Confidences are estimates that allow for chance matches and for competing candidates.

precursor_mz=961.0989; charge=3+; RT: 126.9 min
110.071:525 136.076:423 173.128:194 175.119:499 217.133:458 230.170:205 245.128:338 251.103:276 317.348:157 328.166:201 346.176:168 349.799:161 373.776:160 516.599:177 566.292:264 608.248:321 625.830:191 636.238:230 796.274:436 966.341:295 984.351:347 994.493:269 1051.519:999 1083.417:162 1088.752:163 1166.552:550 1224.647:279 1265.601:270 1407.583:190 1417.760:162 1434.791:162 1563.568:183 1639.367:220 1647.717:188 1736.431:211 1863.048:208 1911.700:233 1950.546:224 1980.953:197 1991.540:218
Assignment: DYYGHC[Carbamidomethyl]TSVSTPFTVDGGGNTVYLDR
Estimated confidence: fairly high, 90%
Mods: carbamidomethylation on C6
Error: +3.0 ppm
Explained intensity: 63%
Cleavages seen: 10 of 25
Protein match: Uncharacterized protein (MGAL_10B030133, A0A8B6GHG6)
Organism: Mytilus galloprovincialis
Neutral mass: 2880.275 Da
Order not shown by the fragments: D1-H5, T7-S8, S10-T14, G18-V22, Y23-D25
Ion assignments:
y10	1051.519
y11	1166.552
imm H	110.071
y1	175.119
int PF-CO	217.133
b6	796.274
imm Y	136.076
b8	984.351
int PF	245.128
a5	608.248
b8-H2O	966.341
a2	251.103
y12	1265.601
y9	994.493
y4	566.292
b5	636.238
int TPF-H2O	328.166
int TPF	346.176
b9	1083.417

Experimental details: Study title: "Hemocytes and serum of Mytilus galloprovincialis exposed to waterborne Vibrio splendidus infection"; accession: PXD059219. Sample from Mytilus galloprovincialis. Conditions of this sample: run type: fraction series; material: hemocytes; tmt mix: 5 control and 5 Vibrio splendidus infected pools; fraction: high pH fraction 4. For digestion, trypsin was used. Data acquired on LTQ Orbitrap Elite.